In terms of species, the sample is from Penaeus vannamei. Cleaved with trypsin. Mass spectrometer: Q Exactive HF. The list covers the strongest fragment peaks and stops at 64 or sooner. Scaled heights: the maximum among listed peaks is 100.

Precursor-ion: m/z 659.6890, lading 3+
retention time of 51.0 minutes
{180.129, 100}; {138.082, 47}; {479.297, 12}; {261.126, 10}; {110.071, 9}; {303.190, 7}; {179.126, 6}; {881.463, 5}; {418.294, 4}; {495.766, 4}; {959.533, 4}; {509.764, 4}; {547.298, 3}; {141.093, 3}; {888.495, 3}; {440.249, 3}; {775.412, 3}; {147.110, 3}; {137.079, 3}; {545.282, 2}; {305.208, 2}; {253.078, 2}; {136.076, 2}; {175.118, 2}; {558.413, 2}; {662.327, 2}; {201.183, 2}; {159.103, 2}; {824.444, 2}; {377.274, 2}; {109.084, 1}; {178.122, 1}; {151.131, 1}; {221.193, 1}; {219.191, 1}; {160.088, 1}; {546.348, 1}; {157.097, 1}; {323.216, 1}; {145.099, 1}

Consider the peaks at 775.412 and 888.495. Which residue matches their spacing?
The step is 113.083; leucine or isoleucine (L/I) has residue mass 113.084 and matches it.

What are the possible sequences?
[iTRAQ8plex]-LYGADGHALIDLMQR
ID confidence: 99%

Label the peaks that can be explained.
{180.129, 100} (?); {138.082, 47} (?); {479.297, 12} (?); {261.126, 10} (?); {110.071, 9} (imm H); {303.190, 7} (?); {179.126, 6} (?); {881.463, 5} (b6); {418.294, 4} (b1); {495.766, 4} (?); {959.533, 4} (y8); {509.764, 4} (b7++); {547.298, 3} (y4); {141.093, 3} (?); {888.495, 3} (y7); {440.249, 3} (?); {775.412, 3} (y6); {147.110, 3} (?); {137.079, 3} (?); {545.282, 2} (b8++); {305.208, 2} (?); {253.078, 2} (?); {136.076, 2} (imm Y); {175.118, 2} (y1); {558.413, 2} (?); {662.327, 2} (y5); {201.183, 2} (?); {159.103, 2} (?); {824.444, 2} (b5); {377.274, 2} (?); {109.084, 1} (?); {178.122, 1} (?); {151.131, 1} (?); {221.193, 1} (?); {219.191, 1} (?); {160.088, 1} (?); {546.348, 1} (?); {157.097, 1} (?); {323.216, 1} (?); {145.099, 1} (?)

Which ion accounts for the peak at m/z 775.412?
The ion y6 accounts for m/z 775.412: the last 6 residues (IDLMQR), charge 1+.